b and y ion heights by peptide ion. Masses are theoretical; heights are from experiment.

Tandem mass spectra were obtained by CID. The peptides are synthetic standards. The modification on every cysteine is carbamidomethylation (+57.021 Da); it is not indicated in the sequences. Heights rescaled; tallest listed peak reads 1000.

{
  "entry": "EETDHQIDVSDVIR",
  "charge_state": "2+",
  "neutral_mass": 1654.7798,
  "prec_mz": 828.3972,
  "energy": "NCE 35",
  "peak_list": {"259.092": [2, "b2"],"288.203": [46, "y2"],"360.140": [9, "b3"],"387.271": [324, "y3"],"427.188": [2, "b7++"],"475.167": [23, "b4"],"484.701": [16, "b8++"],"502.298": [88, "y4"],"589.330": [428, "y5"],"591.317": [656, "y10++"],"612.226": [243, "b5"],"635.265": [29, "b11++"],"648.831": [117, "y11++"],"684.799": [14, "b12++"],"688.399": [895, "y6"],"699.355": [563, "y12++"],"740.285": [390, "b6"],"741.341": [117, "b13++"],"763.876": [220, "y13++"],"803.426": [949, "y7"],"853.369": [270, "b7"],"916.510": [1000, "y8"],"968.396": [490, "b8"],"1044.568": [713, "y9"],"1067.464": [239, "b9"],"1154.496": [27, "b10"],"1181.627": [145, "y10"],"1269.523": [210, "b11"],"1296.654": [49, "y11"],"1368.591": [46, "b12"],"1397.702": [21, "y12"],"1481.675": [107, "b13"]}
}

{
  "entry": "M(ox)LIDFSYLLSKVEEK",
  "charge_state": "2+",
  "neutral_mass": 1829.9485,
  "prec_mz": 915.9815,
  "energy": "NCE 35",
  "peak_list": {"261.127": [32, "b2"],"276.155": [92, "y2"],"374.211": [347, "b3"],"405.198": [121, "y3"],"473.284": [49, "y8++"],"489.238": [240, "b4"],"504.266": [303, "y4"],"598.332": [47, "y10++"],"632.361": [200, "y5"],"636.306": [68, "b5"],"664.352": [19, "b11++"],"671.866": [168, "y11++"],"719.393": [862, "y6"],"723.338": [84, "b6"],"729.380": [145, "y12++"],"778.407": [37, "b13++"],"785.922": [792, "y13++"],"832.477": [639, "y7"],"842.464": [136, "y14++"],"842.929": [136, "b14++"],"886.401": [153, "b7"],"945.562": [437, "y8"],"999.486": [188, "b8"],"1108.625": [563, "y9"],"1112.570": [159, "b9"],"1195.657": [1000, "y10"],"1199.602": [78, "b10"],"1327.697": [94, "b11"],"1342.725": [831, "y11"],"1426.765": [292, "b12"],"1457.752": [987, "y12"],"1555.808": [365, "b13"],"1570.836": [301, "y13"],"1683.920": [31, "y14"],"1684.850": [189, "b14"]}
}

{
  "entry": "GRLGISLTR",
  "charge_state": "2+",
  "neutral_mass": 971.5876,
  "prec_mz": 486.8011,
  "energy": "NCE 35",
  "peak_list": {"175.119": [447, "y1"],"214.130": [290, "b2"],"249.163": [13, "b5++"],"276.167": [97, "y2"],"295.187": [24, "y5++"],"323.698": [13, "y6++"],"327.214": [76, "b3"],"349.221": [32, "b7++"],"380.240": [57, "y7++"],"384.235": [88, "b4"],"389.251": [146, "y3"],"399.745": [77, "b8++"],"458.290": [298, "y8++"],"476.283": [615, "y4"],"497.319": [197, "b5"],"584.352": [261, "b6"],"589.367": [262, "y5"],"646.388": [1000, "y6"],"697.436": [469, "b7"],"759.472": [990, "y7"],"798.483": [467, "b8"],"915.573": [2, "y8"]}
}

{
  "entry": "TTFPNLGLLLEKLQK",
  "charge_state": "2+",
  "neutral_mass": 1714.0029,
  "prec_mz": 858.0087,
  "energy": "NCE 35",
  "peak_list": {"275.171": [12, "y2"],"350.171": [3, "b3"],"388.255": [48, "y3"],"436.284": [4, "y7++"],"447.224": [3, "b4"],"516.350": [87, "y4"],"521.337": [3, "y9++"],"561.267": [12, "b5"],"577.879": [24, "y10++"],"634.900": [17, "y11++"],"645.393": [429, "y5"],"664.385": [32, "b12++"],"674.351": [195, "b6"],"683.427": [1000, "y12++"],"720.927": [10, "b13++"],"731.372": [9, "b7"],"756.961": [666, "y13++"],"758.477": [172, "y6"],"784.956": [17, "b14++"],"807.485": [44, "y14++"],"844.456": [15, "b8"],"871.561": [128, "y7"],"957.540": [21, "b9"],"984.645": [58, "y8"],"1041.667": [311, "y9"],"1070.625": [16, "b10"],"1154.751": [71, "y10"],"1199.667": [27, "b11"],"1268.794": [45, "y11"],"1327.762": [18, "b12"],"1365.846": [220, "y12"],"1440.846": [63, "b13"],"1512.915": [17, "y13"],"1568.905": [40, "b14"]}
}

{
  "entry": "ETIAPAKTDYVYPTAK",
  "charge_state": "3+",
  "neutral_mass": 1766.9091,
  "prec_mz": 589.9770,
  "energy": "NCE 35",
  "peak_list": {"208.629": [1, "y4++"],"231.098": [9, "b2"],"290.160": [21, "y5++"],"319.198": [2, "y3"],"339.695": [23, "y6++"],"344.182": [6, "b3"],"356.205": [1, "b7++"],"415.219": [17, "b4"],"416.250": [61, "y4"],"421.226": [55, "y7++"],"478.740": [20, "y8++"],"512.271": [6, "b5"],"529.264": [16, "y9++"],"545.774": [17, "b10++"],"579.314": [238, "y5"],"593.311": [1, "y10++"],"595.309": [2, "b11++"],"628.830": [19, "y11++"],"676.840": [19, "b12++"],"677.356": [1000, "y12++"],"678.382": [282, "y6"],"711.404": [7, "b7"],"712.875": [161, "y13++"],"725.367": [6, "b13++"],"769.417": [103, "y14++"],"812.451": [7, "b8"],"819.940": [11, "y15++"],"841.445": [31, "y7"],"927.478": [5, "b9"],"956.472": [9, "y8"],"1057.520": [3, "y9"],"1090.542": [2, "b10"],"1189.610": [1, "b11"]}
}

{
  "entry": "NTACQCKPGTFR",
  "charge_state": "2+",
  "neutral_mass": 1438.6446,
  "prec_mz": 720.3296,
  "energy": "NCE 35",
  "peak_list": {"216.098": [23, "b2"],"287.135": [29, "b3"],"322.187": [28, "y2"],"353.206": [2, "y6++"],"423.235": [10, "y3"],"432.179": [7, "b7++"],"433.221": [9, "y7++"],"447.166": [31, "b4"],"480.257": [36, "y4"],"497.250": [5, "y8++"],"575.224": [39, "b5"],"577.266": [1000, "y9++"],"577.309": [1000, "y5"],"612.784": [276, "y10++"],"633.274": [10, "b11++"],"663.308": [131, "y11++"],"705.404": [103, "y6"],"735.255": [49, "b6"],"863.350": [91, "b7"],"865.435": [143, "y7"],"960.403": [15, "b8"],"993.493": [125, "y8"],"1017.424": [9, "b9"],"1118.472": [15, "b10"],"1153.524": [97, "y9"],"1224.561": [55, "y10"],"1265.540": [40, "b11"]}
}

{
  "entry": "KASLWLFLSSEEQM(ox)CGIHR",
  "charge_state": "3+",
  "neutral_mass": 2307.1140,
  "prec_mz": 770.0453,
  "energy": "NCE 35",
  "peak_list": {"241.645": [7, "y4++"],"287.171": [17, "b3"],"312.178": [129, "y2"],"321.661": [19, "y5++"],"350.213": [9, "b6++"],"395.178": [24, "y6++"],"400.255": [64, "b4"],"423.747": [23, "b7++"],"425.262": [82, "y3"],"459.208": [38, "y7++"],"480.289": [40, "b8++"],"482.283": [152, "y4"],"523.729": [75, "y8++"],"523.805": [75, "b9++"],"586.335": [111, "b5"],"588.250": [90, "y9++"],"631.766": [88, "y10++"],"631.843": [88, "b11++"],"642.314": [242, "y5"],"675.282": [272, "y11++"],"696.364": [247, "b12++"],"699.419": [264, "b6"],"731.824": [292, "y12++"],"760.393": [1000, "b13++"],"789.349": [166, "y6"],"805.359": [428, "y13++"],"833.911": [61, "b14++"],"846.487": [220, "b7"],"861.901": [428, "y14++"],"913.926": [30, "b15++"],"917.408": [235, "y7"],"942.437": [91, "b16++"],"954.940": [374, "y15++"],"959.571": [202, "b8"],"998.979": [45, "b17++"],"1011.482": [200, "y16++"],"1046.451": [299, "y8"],"1046.603": [299, "b9"],"1054.998": [638, "y17++"],"1067.508": [394, "b18++"],"1090.517": [898, "y18++"],"1133.635": [37, "b10"],"1175.493": [69, "y9"],"1262.525": [93, "y10"],"1262.678": [93, "b11"],"1349.557": [90, "y11"],"1391.721": [84, "b12"],"1462.641": [32, "y12"],"1519.779": [19, "b13"],"1609.710": [17, "y13"],"1666.815": [9, "b14"],"1996.951": [2, "b17"]}
}

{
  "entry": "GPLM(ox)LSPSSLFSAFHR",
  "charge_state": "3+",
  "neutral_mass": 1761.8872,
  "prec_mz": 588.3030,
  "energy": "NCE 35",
  "peak_list": {"175.119": [25, "y1"],"230.127": [13, "y3++"],"265.645": [17, "y4++"],"268.166": [61, "b3"],"309.161": [75, "y5++"],"312.178": [91, "y2"],"382.696": [144, "y6++"],"415.201": [125, "b4"],"439.238": [43, "y7++"],"459.246": [340, "y3"],"482.754": [58, "y8++"],"526.270": [29, "y9++"],"528.285": [174, "b5"],"530.283": [271, "y4"],"574.796": [427, "y10++"],"615.317": [103, "b6"],"617.315": [750, "y5"],"618.312": [1000, "y11++"],"674.854": [763, "y12++"],"712.370": [15, "b7"],"748.372": [884, "y13++"],"764.384": [539, "y6"],"794.895": [97, "b15++"],"799.402": [37, "b8"],"804.914": [486, "y14++"],"853.440": [18, "y15++"],"877.468": [45, "y7"],"886.434": [183, "b9"],"964.500": [39, "y8"],"999.518": [205, "b10"],"1051.532": [11, "y9"],"1146.586": [22, "b11"],"1148.585": [58, "y10"],"1233.618": [4, "b12"],"1235.617": [12, "y11"],"1304.656": [9, "b13"],"1348.701": [3, "y12"],"1451.724": [5, "b14"]}
}

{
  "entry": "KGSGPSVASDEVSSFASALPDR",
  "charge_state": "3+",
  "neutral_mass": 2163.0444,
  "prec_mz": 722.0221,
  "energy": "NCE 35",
  "peak_list": {"214.119": [4, "b5++"],"273.156": [12, "b3"],"286.164": [21, "y5++"],"290.146": [20, "y2"],"307.169": [11, "b7++"],"330.177": [19, "b4"],"365.198": [17, "y7++"],"386.203": [18, "b9++"],"387.199": [469, "y3"],"427.230": [22, "b5"],"482.248": [74, "y9++"],"500.283": [442, "y4"],"508.238": [70, "b11++"],"514.262": [40, "b6"],"571.320": [167, "y5"],"575.299": [56, "y11++"],"601.288": [71, "b13++"],"613.330": [95, "b7"],"644.804": [89, "b14++"],"658.352": [427, "y6"],"684.367": [192, "b8"],"697.333": [149, "y13++"],"729.389": [188, "y7"],"740.849": [56, "y14++"],"753.857": [299, "b16++"],"771.400": [57, "b9"],"776.368": [49, "y15++"],"797.373": [250, "b17++"],"825.902": [101, "y16++"],"832.892": [493, "b18++"],"869.418": [54, "y17++"],"876.457": [103, "y8"],"886.427": [55, "b10"],"889.434": [1000, "b19++"],"946.455": [49, "y19++"],"963.489": [47, "y9"],"989.971": [71, "y20++"],"995.474": [121, "b21++"],"1015.469": [73, "b11"],"1018.482": [159, "y21++"],"1050.521": [42, "y10"],"1114.537": [30, "b12"],"1149.590": [5, "y11"],"1201.570": [27, "b13"],"1278.632": [6, "y12"],"1288.602": [11, "b14"],"1393.659": [1, "y13"],"1435.670": [3, "b15"],"1650.797": [6, "y16"],"1737.829": [2, "y17"]}
}

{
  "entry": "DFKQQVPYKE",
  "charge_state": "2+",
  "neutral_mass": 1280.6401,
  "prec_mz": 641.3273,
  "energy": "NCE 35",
  "peak_list": {"263.103": [51, "b2"],"276.155": [162, "y2"],"318.174": [6, "y5++"],"324.161": [8, "b5++"],"382.203": [10, "y6++"],"391.198": [30, "b3"],"422.222": [40, "b7++"],"439.219": [67, "y3"],"446.232": [32, "y7++"],"510.280": [232, "y8++"],"519.256": [190, "b4"],"536.271": [1000, "y4"],"567.801": [367, "b9++"],"583.814": [860, "y9++"],"635.340": [61, "y5"],"647.315": [25, "b5"],"746.383": [559, "b6"],"763.398": [114, "y6"],"843.436": [40, "b7"],"891.457": [228, "y7"],"1006.499": [206, "b8"],"1019.552": [130, "y8"],"1134.594": [68, "b9"],"1166.620": [1, "y9"]}
}

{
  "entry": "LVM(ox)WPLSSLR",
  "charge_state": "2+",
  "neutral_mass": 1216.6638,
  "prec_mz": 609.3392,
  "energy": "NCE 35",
  "peak_list": {"175.119": [6, "y1"],"213.160": [42, "b2"],"288.179": [10, "y5++"],"288.203": [10, "y2"],"336.706": [2, "y6++"],"360.195": [297, "b3"],"375.235": [56, "y3"],"429.745": [4, "y7++"],"462.267": [63, "y4"],"503.263": [1000, "y8++"],"546.274": [195, "b4"],"552.797": [85, "y9++"],"575.351": [33, "y5"],"643.327": [17, "b5"],"672.404": [706, "y6"],"756.411": [42, "b6"],"843.443": [35, "b7"],"858.483": [556, "y7"],"930.475": [12, "b8"],"1005.519": [255, "y8"],"1043.559": [16, "b9"],"1104.587": [2, "y9"]}
}

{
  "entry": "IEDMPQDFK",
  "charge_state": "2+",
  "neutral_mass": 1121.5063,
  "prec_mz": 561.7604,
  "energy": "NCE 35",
  "peak_list": {"243.134": [290, "b2"],"269.137": [1, "y4++"],"294.181": [120, "y2"],"317.663": [5, "y5++"],"358.161": [224, "b3"],"383.184": [1, "y6++"],"409.208": [47, "y3"],"440.697": [2, "y7++"],"489.201": [138, "b4"],"505.218": [22, "y8++"],"537.267": [19, "y4"],"586.254": [6, "b5"],"634.320": [529, "y5"],"714.313": [28, "b6"],"765.360": [136, "y6"],"829.340": [142, "b7"],"880.387": [1000, "y7"],"976.408": [22, "b8"],"1009.430": [96, "y8"]}
}

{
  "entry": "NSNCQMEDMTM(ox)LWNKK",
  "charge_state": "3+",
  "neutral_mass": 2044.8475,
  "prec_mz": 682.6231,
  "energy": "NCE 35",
  "peak_list": {"195.129": [6, "y3++"],"202.082": [28, "b2"],"275.208": [16, "y2"],"288.169": [16, "y4++"],"316.125": [34, "b3"],"344.711": [39, "y5++"],"389.251": [60, "y3"],"418.228": [16, "y6++"],"476.156": [67, "b4"],"534.272": [35, "y8++"],"575.330": [154, "y4"],"604.214": [45, "b5"],"656.307": [294, "y10++"],"688.414": [34, "y5"],"721.827": [219, "y11++"],"735.255": [13, "b6"],"785.857": [319, "y12++"],"835.449": [36, "y6"],"864.297": [41, "b7"],"865.872": [706, "y13++"],"922.894": [1000, "y14++"],"936.497": [34, "y7"],"950.378": [31, "b15++"],"966.410": [84, "y15++"],"979.324": [20, "b8"],"1067.538": [7, "y8"],"1110.365": [9, "b9"],"1182.565": [4, "y9"],"1211.413": [109, "b10"],"1471.532": [8, "b12"]}
}